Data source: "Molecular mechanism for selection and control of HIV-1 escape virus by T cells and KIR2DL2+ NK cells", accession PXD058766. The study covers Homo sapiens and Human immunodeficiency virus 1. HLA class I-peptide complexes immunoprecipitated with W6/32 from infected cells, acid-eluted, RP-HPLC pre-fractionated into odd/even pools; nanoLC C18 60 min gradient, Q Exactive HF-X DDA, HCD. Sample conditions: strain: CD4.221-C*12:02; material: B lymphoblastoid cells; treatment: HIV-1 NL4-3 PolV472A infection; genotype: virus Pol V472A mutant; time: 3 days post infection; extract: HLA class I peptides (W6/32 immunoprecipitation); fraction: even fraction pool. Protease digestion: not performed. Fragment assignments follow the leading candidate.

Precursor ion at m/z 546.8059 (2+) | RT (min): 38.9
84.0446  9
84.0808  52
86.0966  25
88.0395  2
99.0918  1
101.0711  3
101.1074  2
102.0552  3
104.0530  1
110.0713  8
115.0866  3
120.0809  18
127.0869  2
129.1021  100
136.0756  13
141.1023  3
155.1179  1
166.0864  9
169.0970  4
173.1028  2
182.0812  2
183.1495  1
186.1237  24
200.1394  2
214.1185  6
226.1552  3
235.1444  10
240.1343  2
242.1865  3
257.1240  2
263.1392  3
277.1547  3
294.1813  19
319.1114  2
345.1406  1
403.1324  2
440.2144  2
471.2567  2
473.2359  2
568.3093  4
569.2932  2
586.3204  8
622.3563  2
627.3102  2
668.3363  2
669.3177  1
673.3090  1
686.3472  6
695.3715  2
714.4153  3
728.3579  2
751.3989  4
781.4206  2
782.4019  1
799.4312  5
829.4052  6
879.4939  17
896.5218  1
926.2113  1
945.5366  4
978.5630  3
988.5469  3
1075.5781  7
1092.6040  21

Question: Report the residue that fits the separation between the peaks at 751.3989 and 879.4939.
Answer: The observed gap, 128.0950, agrees with the residue mass of lysine (K), 128.0950.

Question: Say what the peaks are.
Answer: 166.0864 [y1+ +F], 294.1813 [y2+ +K], 622.3563 [y5+ +NTI], 751.3989 [y6+ +E], 879.4939 [y7+ +K], 978.5630 [y8+ +V], 214.1185 [b2+ +NV], 471.2567 [b4+ +KE], 686.3472 [b6+ +NT], 799.4312 [b7+ +I], 277.1547 [y2-NH3+], 668.3363 [b6-H2O+], 669.3177 [b6-NH3+], 781.4206 [b7-H2O+], 782.4019 [b7-NH3+], 186.1237 [a2+], 1092.6040 [prec+], 345.1406 [internal ENT], 473.2359 [internal KENT], 84.0446 [imm(E-H2O)], 84.0808 [imm(K-NH3)], 86.0966 [imm(L/I)], 101.1074 [imm(K)], 102.0552 [imm(E)], 120.0809 [imm(F)]

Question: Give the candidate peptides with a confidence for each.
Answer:
#1 NVKENTIKF - 99%

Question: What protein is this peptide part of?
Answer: Protein LSM14 homolog B (LSM14B, Q9BX40, Homo sapiens), residues 241 to 249.